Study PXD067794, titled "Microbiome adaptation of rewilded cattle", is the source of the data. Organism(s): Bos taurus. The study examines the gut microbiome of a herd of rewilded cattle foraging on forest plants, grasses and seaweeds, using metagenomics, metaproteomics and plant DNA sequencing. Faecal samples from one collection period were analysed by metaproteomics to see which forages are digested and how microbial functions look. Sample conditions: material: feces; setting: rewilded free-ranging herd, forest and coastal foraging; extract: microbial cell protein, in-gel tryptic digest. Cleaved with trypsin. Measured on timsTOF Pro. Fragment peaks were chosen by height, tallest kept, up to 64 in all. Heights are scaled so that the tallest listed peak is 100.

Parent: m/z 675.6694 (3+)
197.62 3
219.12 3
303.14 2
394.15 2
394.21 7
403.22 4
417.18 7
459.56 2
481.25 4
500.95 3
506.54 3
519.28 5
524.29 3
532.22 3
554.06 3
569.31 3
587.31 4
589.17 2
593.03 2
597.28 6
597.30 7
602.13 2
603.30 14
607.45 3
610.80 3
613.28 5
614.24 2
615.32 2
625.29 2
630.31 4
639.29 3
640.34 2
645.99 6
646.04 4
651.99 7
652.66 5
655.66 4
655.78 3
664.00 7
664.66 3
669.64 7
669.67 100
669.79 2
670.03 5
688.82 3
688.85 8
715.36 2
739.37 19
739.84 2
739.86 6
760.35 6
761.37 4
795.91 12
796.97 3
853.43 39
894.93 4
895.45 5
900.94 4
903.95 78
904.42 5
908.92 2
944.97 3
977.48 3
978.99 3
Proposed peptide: AFTDLTRPYSLFS[Formyl]YSTK (35%); or AFTDLTRPYSLFSYS[Formyl]TK (35%); or AFTDLTRPYSLFSYST[Formyl]K (20%)
Species: Bos taurus
Fragment annotation for the leading candidate:
197.62 3 none
219.12 3 none
303.14 2 none
394.15 2 none
394.21 7 b7-18^2+
403.22 4 none
417.18 7 b4-18
459.56 2 none
481.25 4 none
500.95 3 none
506.54 3 none
519.28 5 none
524.29 3 none
532.22 3 none
554.06 3 none
569.31 3 none
587.31 4 none
589.17 2 none
593.03 2 none
597.28 6 none
597.30 7 none
602.13 2 none
603.30 14 none
607.45 3 none
610.80 3 none
613.28 5 y5
614.24 2 none
615.32 2 none
625.29 2 none
630.31 4 none
639.29 3 none
640.34 2 none
645.99 6 none
646.04 4 none
651.99 7 y16^3+
652.66 5 none
655.66 4 none
655.78 3 none
664.00 7 none
664.66 3 none
669.64 7 none
669.67 100 parent-18^3+
669.79 2 none
670.03 5 none
688.82 3 none
688.85 8 y11^2+
715.36 2 none
739.37 19 y12^2+
739.84 2 none
739.86 6 none
760.35 6 y6
761.37 4 none
795.91 12 y13^2+
796.97 3 none
853.43 39 y14^2+
894.93 4 none
895.45 5 none
900.94 4 none
903.95 78 y15^2+
904.42 5 none
908.92 2 none
944.97 3 none
977.48 3 y16^2+
978.99 3 none